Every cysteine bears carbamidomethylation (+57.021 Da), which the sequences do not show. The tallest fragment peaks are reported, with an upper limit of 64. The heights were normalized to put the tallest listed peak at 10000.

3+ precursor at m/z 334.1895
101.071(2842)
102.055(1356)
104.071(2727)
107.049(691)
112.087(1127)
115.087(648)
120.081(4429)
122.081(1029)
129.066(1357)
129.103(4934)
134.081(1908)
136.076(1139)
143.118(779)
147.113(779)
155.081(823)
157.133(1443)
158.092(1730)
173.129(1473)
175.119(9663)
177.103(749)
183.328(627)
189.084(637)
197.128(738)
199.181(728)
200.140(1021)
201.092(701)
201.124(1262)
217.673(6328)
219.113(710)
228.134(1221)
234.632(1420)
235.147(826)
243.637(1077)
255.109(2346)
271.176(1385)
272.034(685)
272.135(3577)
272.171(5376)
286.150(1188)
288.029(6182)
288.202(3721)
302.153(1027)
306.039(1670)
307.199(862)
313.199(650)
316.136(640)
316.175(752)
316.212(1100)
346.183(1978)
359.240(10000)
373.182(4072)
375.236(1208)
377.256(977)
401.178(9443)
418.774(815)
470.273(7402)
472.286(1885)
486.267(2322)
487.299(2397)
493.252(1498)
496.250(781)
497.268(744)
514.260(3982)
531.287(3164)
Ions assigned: 175.119 [y1 +R]; 288.202 [y2 +L]; 359.240 [y3 +A]; 487.299 [y4 +Q]; 272.135 [b2 +DR]; 401.178 [b3 +E]; 201.092 [b3^2]; 514.260 [b4 +L]; 158.092 [y1-NH3]; 271.176 [y2-NH3]; 470.273 [y4-NH3]; 255.109 [b2-NH3]; 496.250 [b4-H2O]; 373.182 [a3]; 486.267 [a4]; 286.150 [int(RE)]; 101.071 [imm Q]; 102.055 [imm E]; 112.087 [imm R-NH3]
Best candidate: DRELQALR
Probability: 99%
Other possibilities: none found
PTMs: none; Calculated mass: 999.5461 Da; Precursor mass error: +0.5 ppm; Bond coverage: 6 of 7; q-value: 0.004; Protein match: Kinesin-like protein KIF1C (KIF1C, O43896); Protein's organism: Homo sapiens; Order taken from the database: D1-R2

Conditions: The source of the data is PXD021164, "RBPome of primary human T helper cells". Sampled organism(s): Homo sapiens. Sample details: material: CD4+ T helper cells (TH0 culture); treatment: UV crosslinking; extract: oligo-dT RNA interactome capture eluate, RNase treated. For digestion, trypsin was used. Run on Q Exactive HF, fragmented with HCD.